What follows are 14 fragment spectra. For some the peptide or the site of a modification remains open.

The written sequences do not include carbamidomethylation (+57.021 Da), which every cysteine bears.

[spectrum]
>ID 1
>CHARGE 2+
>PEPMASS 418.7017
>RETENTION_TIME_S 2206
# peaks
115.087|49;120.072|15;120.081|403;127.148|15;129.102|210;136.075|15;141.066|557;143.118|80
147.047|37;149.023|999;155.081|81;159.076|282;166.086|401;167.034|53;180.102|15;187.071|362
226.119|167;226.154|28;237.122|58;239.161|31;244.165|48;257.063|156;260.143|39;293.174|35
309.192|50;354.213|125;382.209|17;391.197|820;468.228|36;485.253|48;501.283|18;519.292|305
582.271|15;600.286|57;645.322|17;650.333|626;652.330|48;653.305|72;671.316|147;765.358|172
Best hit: ADMKPGAF
ID confidence: confident
Alternatives: none found
Molecular formula: C37H57N9O11S
Calculated mass: 835.3898 Da
Mass error: -1.2 ppm
Taxon: Homo sapiens
Precursor neutral mass: 835.389 Da
Peak assignments: 120.081 Imm-F | 155.081 internal PG | 159.076 a2 | 166.086 y1 | 187.071 b2 | 226.119 internal PGA | 226.154 internal KP | 237.122 y2 | 260.143 internal MK | 354.213 internal KPGA | 391.197 y4 | 519.292 y5 | 582.271 b6-H2O | 600.286 b6 | 650.333 y6 | 653.305 b7-H2O | 671.316 b7 | 765.358 y7

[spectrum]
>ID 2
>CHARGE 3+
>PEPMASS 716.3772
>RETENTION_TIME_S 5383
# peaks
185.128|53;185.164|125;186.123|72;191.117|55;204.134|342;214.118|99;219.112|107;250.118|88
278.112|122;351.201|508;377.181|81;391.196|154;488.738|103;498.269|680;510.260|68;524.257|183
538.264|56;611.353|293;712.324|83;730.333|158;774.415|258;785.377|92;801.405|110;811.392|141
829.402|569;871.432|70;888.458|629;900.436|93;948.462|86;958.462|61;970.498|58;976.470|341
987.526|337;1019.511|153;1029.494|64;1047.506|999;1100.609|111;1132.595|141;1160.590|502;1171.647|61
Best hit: ELDRDTVFALVNYIFFKG
ID confidence: confident
Alternatives: none found
Molecular formula: C102H151N23O28
Calculated mass: 2146.1099 Da
Mass error: -0.1 ppm
Taxon: Homo sapiens
Precursor neutral mass: 2146.110 Da
Peak assignments: 185.128 internal AL | 186.123 y2-H2O | 191.117 internal FA-CO | 204.134 y2 | 214.118 internal VN | 219.112 internal FA | 250.118 internal NY-CO | 278.112 internal NY | 351.201 y3 | 377.181 internal VNY | 391.196 internal NYI | 488.738 b8^2+ | 498.269 y4 | 524.257 b9^2+ | 538.264 internal NYIF | 611.353 y5 | 712.324 b6-H2O | 730.333 b6 | 774.415 y6 | 801.405 a7 | 811.392 b7-H2O | 829.402 b7 | 871.432 y7-NH3 | 888.458 y7 | 958.462 b8-H2O | 970.498 y8-NH3 | 976.470 b8 | 987.526 y8 | 1019.511 a9 | 1029.494 b9-H2O | 1047.506 b9 | 1100.609 y9 | 1132.595 a10 | 1160.590 b10 | 1171.647 y10

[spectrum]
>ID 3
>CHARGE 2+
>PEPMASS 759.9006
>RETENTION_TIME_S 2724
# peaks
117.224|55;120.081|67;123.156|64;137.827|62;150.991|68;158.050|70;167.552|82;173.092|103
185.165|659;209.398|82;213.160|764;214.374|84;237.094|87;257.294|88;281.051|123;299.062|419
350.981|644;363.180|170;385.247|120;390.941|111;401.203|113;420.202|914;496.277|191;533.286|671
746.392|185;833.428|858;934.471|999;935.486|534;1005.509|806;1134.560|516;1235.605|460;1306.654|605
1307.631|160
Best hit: IVATEATSNVLGGMR
ID confidence: confident
Alternatives: none found
Molecular formula: C63H111N19O22S
Calculated mass: 1517.7872 Da
Mass error: -0.3 ppm
Taxon: Homo sapiens
Precursor neutral mass: 1517.787 Da
Peak assignments: 173.092 internal AT | 185.165 a2 | 213.160 b2 | 363.180 y3 | 385.247 b4 | 401.203 internal VATE | 420.202 y4 | 496.277 b5-H2O | 533.286 y5 | 746.392 y7 | 833.428 y8 | 934.471 y9 | 1005.509 y10 | 1134.560 y11 | 1235.605 y12 | 1306.654 y13

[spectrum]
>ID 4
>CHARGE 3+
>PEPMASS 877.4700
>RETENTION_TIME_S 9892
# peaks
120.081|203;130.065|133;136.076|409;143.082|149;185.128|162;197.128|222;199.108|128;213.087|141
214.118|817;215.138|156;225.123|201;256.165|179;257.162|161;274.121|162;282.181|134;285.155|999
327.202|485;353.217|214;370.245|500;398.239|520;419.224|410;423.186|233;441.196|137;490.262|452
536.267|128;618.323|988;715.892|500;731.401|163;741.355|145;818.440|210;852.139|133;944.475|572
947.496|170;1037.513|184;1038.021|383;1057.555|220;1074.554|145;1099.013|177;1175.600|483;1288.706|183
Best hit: AAAALPTLYNQNLLTQQSIGAAGSQK as its M+1 isotope
ID confidence: likely
Alternatives: AAAALPTLYN[Deamidated]QNLLTQQSIGAAGSQK (unlikely); AAAALPTLYNQN[Deamidated]LLTQQSIGAAGSQK (unlikely)
Taxon: Homo sapiens
Precursor neutral mass: 2629.388 Da (M+1 peak)
Peak assignments (top candidate): 136.076 Imm-Y | 143.082 b2 | 185.128 internal AL | 197.128 internal TL-H2O | 199.108 internal PT | 214.118 b3 | 215.138 internal TL | 256.165 internal AAL | 257.162 y2-H2O | 282.181 internal ALP | 285.155 b4 | 327.202 internal AAAL | 353.217 internal AALP | 370.245 a5 | 398.239 b5 | 419.224 y4 | 490.262 y5 | 618.323 y7 | 731.401 y8 | 818.440 y9 | 1074.554 y11 | 1175.600 y12

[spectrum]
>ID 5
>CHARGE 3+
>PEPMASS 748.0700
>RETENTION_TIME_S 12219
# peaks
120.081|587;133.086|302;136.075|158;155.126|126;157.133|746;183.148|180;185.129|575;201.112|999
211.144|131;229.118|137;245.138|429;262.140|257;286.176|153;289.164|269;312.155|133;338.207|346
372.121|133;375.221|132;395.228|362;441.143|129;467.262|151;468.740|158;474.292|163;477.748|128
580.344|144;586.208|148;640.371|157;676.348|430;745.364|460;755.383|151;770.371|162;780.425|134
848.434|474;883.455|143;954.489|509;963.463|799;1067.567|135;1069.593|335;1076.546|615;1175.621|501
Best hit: ALTSDPAVQAIVLDTASDVLDK
ID confidence: confident
Alternatives: none found
Molecular formula: C97H164N24O36
Calculated mass: 2241.1740 Da
Mass error: +6.3 ppm
Taxon: Homo sapiens
Precursor neutral mass: 2241.188 Da
Peak assignments: 157.133 a2 | 185.129 b2 | 229.118 internal LD | 262.140 y2 | 286.176 b3 | 375.221 y3 | 467.262 internal PAVQA | 474.292 y4 | 580.344 internal PAVQAI | 676.348 y6 | 848.434 y8 | 883.455 b9 | 954.489 b10 | 963.463 y9 | 1067.567 b11 | 1076.546 y10 | 1175.621 y11

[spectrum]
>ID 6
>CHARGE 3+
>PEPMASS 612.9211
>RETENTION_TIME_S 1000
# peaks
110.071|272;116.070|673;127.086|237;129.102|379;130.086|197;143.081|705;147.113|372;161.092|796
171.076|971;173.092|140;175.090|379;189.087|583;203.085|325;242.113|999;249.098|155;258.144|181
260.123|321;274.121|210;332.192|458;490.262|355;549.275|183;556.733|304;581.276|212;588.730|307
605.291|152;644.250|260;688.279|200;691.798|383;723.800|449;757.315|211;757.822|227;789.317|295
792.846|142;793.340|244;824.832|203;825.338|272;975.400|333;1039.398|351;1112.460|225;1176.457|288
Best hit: STAMAAQHGM[Oxidation]DDDGTGQK
ID confidence: confident
Alternatives: none found
Molecular formula: C70H113N23O31S2
Calculated mass: 1835.7414 Da
Mass error: +0.0 ppm
Taxon: Homo sapiens
Precursor neutral mass: 1835.741 Da
Peak assignments: 110.071 Imm-H | 129.102 y1-H2O | 130.086 y1-NH3 | 143.081 internal AA | 147.113 y1 | 161.092 a2 | 171.076 b2-H2O | 173.092 internal TA | 175.090 internal AM-CO | 189.087 b2 | 203.085 internal AM | 242.113 b3-H2O | 258.144 y2-NH3 | 260.123 b3 | 274.121 internal AMA | 332.192 y3 | 490.262 y5 | 556.733 y11-CH4SO^2+ | 588.730 y11^2+ | 605.291 y6 | 644.250 y12-NH3^2+ | 688.279 y13^2+ | 691.798 y14-CH4SO^2+ | 723.800 y14^2+ | 757.315 y15-CH4SO^2+ | 757.822 y15-CH4SO^2+ M+1 | 789.317 y15^2+ | 824.832 y16^2+ | 825.338 y16^2+ M+1 | 975.400 y10-CH4SO | 1039.398 y10 | 1112.460 y11-CH4SO | 1176.457 y11

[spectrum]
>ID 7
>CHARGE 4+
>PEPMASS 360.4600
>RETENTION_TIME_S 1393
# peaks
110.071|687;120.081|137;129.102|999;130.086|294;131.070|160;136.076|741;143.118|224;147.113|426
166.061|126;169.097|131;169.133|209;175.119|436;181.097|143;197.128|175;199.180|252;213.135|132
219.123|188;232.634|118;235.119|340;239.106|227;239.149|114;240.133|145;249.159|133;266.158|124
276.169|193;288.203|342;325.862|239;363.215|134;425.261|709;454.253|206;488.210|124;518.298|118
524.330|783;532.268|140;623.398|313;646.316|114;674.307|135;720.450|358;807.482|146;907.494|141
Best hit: PHKTPASPVVHIR
ID confidence: probable
Alternatives: none found
Molecular formula: C65H107N21O16
Calculated mass: 1437.8205 Da
Mass error: -6.6 ppm
Taxon: Homo sapiens
Precursor neutral mass: 1437.811 Da
Peak assignments: 110.071 Imm-H | 169.097 internal PA | 169.133 internal PV-CO | 175.119 y1 | 197.128 internal PV | 213.135 y3^2+ | 232.634 b4^2+ | 235.119 b2 | 288.203 y2 | 325.862 y9^3+ | 363.215 b3 | 425.261 y3 | 524.330 y4 | 623.398 y5 | 720.450 y6 | 807.482 y7

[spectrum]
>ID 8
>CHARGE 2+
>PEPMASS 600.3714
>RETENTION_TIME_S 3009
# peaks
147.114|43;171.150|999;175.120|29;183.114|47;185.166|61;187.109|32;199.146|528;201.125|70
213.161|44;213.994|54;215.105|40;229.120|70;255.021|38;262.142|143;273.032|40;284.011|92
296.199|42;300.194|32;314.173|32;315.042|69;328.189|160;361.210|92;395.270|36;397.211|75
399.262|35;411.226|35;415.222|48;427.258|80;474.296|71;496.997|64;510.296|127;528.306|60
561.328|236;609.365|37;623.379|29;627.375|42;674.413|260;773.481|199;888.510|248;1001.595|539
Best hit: VVLDVISLVDK
ID confidence: confident
Alternatives: none found
Molecular formula: C55H98N12O17
Calculated mass: 1198.7173 Da
Mass error: +9.1 ppm
Taxon: Homo sapiens
Precursor neutral mass: 1198.728 Da
Peak assignments: 147.114 y1 | 171.150 a2 | 183.114 internal IS-H2O | 185.166 internal VL-CO | 187.109 internal DV-CO | 199.146 b2 | 201.125 internal IS | 213.161 internal VL | 215.105 internal DV | 229.120 internal LD | 262.142 y2 | 300.194 internal VIS | 328.189 internal VLD | 361.210 y3 | 399.262 a4 | 415.222 internal DVIS | 427.258 b4 | 474.296 y4 | 561.328 y5 | 674.413 y6 | 773.481 y7 | 888.510 y8 | 1001.595 y9

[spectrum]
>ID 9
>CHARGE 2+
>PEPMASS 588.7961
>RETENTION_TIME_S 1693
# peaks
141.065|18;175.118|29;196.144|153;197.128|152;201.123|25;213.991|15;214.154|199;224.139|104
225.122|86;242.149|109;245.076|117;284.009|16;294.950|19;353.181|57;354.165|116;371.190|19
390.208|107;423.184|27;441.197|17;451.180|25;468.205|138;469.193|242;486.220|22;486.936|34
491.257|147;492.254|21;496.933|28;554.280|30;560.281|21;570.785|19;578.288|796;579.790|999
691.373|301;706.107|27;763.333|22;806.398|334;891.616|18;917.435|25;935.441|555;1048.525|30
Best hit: QLEDISTSQR
ID confidence: confident
Alternatives: none found
Molecular formula: C47H81N15O20
Calculated mass: 1175.5782 Da
Mass error: -0.5 ppm
Taxon: Homo sapiens
Precursor neutral mass: 1175.578 Da
Peak assignments: 175.118 y1 | 201.123 internal IS | 214.154 a2 | 224.139 b2-H2O | 225.122 b2-NH3 | 242.149 b2 | 245.076 internal ED | 353.181 b3-H2O | 354.165 b3-NH3 | 371.190 b3 | 390.208 y3 | 468.205 b4-H2O | 469.193 b4-NH3 | 486.220 b4 | 491.257 y4 | 560.281 y5-H2O | 578.288 y5 | 579.790 prec-H2O^2+ | 691.373 y6 | 806.398 y7 | 917.435 y8-H2O | 935.441 y8 | 1048.525 y9

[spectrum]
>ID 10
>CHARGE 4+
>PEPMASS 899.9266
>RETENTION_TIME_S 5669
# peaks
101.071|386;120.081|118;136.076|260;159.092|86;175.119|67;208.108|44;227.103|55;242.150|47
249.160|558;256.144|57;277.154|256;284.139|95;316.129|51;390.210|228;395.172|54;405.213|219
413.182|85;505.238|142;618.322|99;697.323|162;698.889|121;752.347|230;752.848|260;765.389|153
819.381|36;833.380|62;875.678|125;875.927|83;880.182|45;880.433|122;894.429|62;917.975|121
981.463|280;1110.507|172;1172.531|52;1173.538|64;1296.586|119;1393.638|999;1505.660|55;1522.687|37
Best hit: GM[Oxidation]SHEEDQLIPNLYRYIQPWESEFIDSQR
ID confidence: probable
Alternatives: none found
Molecular formula: C159H234N42O52S
Calculated mass: 3595.6678 Da
Mass error: +2.6 ppm
Taxon: Homo sapiens
Precursor neutral mass: 3595.677 Da
Peak assignments: 101.071 Imm-Q | 120.081 Imm-F | 136.076 Imm-Y | 159.092 Imm-W | 175.119 y1 | 242.150 internal QL | 249.160 internal LY-CO | 256.144 internal PW-CO | 277.154 internal LY | 284.139 internal PW | 316.129 internal WE | 390.210 y3 | 395.172 internal PWE-H2O | 405.213 internal YIQ | 413.182 internal PWE | 505.238 y4 | 618.322 y5 | 697.323 y11^2+ | 752.347 y12-H2O^2+ | 752.848 y12-H2O^2+ M+1 | 765.389 y6 | 894.429 y7 | 981.463 y8 | 1110.507 y9 | 1296.586 y10 | 1393.638 y11

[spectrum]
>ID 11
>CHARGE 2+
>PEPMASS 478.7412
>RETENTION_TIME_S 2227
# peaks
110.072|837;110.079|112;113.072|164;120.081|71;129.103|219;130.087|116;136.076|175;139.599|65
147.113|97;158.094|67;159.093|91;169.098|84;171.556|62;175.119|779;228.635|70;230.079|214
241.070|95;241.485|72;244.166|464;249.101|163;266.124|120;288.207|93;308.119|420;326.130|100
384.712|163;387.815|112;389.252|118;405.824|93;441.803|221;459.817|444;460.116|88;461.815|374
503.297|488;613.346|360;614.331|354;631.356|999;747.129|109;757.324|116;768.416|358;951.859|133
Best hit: GMHQNTLR
ID confidence: confident
Alternatives: none found
Molecular formula: C38H65N15O12S
Calculated mass: 955.4658 Da
Mass error: +2.2 ppm
Taxon: Homo sapiens
Precursor neutral mass: 955.468 Da
Peak assignments: 110.072 Imm-H | 158.094 y1-NH3 | 175.119 y1 | 266.124 internal HQ | 288.207 y2 | 308.119 b3-H2O | 326.130 b3 | 384.712 y6^2+ | 389.252 y3 | 503.297 y4 | 613.346 y5-H2O | 614.331 y5-NH3 | 631.356 y5 | 768.416 y6

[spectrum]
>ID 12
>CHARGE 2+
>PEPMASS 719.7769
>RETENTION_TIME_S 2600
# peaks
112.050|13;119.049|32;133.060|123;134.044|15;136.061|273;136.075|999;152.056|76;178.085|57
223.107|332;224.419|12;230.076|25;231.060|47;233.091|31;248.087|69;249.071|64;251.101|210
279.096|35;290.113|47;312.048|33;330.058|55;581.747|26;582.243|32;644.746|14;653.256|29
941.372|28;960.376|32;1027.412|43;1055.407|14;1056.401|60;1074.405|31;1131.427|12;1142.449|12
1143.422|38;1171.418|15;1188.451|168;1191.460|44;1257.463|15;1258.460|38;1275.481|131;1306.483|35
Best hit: YSGGNYRDN[Deamidated]YDN
ID confidence: likely
Alternatives: YSGGN[Deamidated]YRDNYDN (unlikely)
Same sequence; the site is what is uncertain.
Taxon: Homo sapiens
Precursor neutral mass: 1437.539 Da
Peak assignments (top candidate): 133.060 y1 | 136.075 Imm-Y | 223.107 a2 | 230.076 y2-H2O | 231.060 y2-NH3 | 233.091 b2-H2O | 248.087 y2 | 251.101 b2 | 279.096 internal N[Deamidated]Y | 290.113 b3-H2O | 644.746 b11-H2O^2+ | 1056.401 y8-H2O | 1074.405 y8 | 1131.427 y9 | 1171.418 y10-NH3 | 1188.451 y10 | 1191.460 b10 | 1257.463 y11-H2O | 1258.460 y11-NH3 | 1275.481 y11 | 1306.483 b11

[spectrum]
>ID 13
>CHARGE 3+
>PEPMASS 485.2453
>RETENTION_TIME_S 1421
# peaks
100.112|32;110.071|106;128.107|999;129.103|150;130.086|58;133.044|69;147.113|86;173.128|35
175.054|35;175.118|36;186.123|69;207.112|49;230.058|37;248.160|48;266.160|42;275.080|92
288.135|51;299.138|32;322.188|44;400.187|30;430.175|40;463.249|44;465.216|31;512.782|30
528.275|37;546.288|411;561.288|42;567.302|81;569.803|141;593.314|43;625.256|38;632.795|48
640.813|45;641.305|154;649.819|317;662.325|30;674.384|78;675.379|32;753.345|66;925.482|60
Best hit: [Acetyl]-ICNVNHKPSNTK
ID confidence: confident
Alternatives: none found
Molecular formula: C60H100N20O20S
Calculated mass: 1452.7143 Da
Mass error: -0.2 ppm
Precursor neutral mass: 1452.714 Da
Peak assignments: 110.071 Imm-H | 128.107 a1 | 129.103 y1-H2O | 130.086 y1-NH3 | 133.044 Imm-C(cam) | 147.113 y1 | 248.160 y2 | 266.160 internal HK | 275.080 internal CN | 288.135 a2 | 299.138 internal PSN | 430.175 b3 | 463.249 y8^2+ | 512.782 y9^2+ | 528.275 y5-H2O | 546.288 y5 | 561.288 y10-NH3^2+ | 569.803 y10^2+ | 640.813 y11-H2O^2+ | 641.305 y11-NH3^2+ | 649.819 y11^2+ | 674.384 y6 | 925.482 y8

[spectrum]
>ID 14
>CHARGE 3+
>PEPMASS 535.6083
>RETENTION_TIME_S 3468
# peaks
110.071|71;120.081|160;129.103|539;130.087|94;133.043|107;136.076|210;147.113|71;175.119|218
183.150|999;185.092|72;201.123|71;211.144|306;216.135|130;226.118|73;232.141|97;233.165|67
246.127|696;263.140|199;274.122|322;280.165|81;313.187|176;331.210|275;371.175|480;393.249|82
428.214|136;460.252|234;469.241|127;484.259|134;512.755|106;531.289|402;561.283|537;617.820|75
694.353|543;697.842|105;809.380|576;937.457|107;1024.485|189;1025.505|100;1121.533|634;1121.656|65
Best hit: PICLPSKN[Deamidated]YAEVGR
ID confidence: confident
Alternatives: none found
Molecular formula: C70H113N19O22S
Calculated mass: 1603.8028 Da
Mass error: +0.2 ppm
Taxon: Homo sapiens
Precursor neutral mass: 1603.803 Da
Peak assignments: 133.043 Imm-C(cam) | 136.076 Imm-Y | 175.119 y1 | 183.150 a2 | 185.092 internal PS | 211.144 b2 | 216.135 internal SK | 232.141 y2 | 246.127 internal IC-CO | 274.122 internal IC | 313.187 internal PSK | 331.210 y3 | 371.175 b3 | 428.214 internal PSKN[Deamidated] | 460.252 y4 | 469.241 y8^2+ | 484.259 b4 | 512.755 y9^2+ | 531.289 y5 | 561.283 y10^2+ | 617.820 y11^2+ | 694.353 y6 | 697.842 y12^2+ | 809.380 y7

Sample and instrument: Derived from Homo sapiens. Fragmentation: HCD.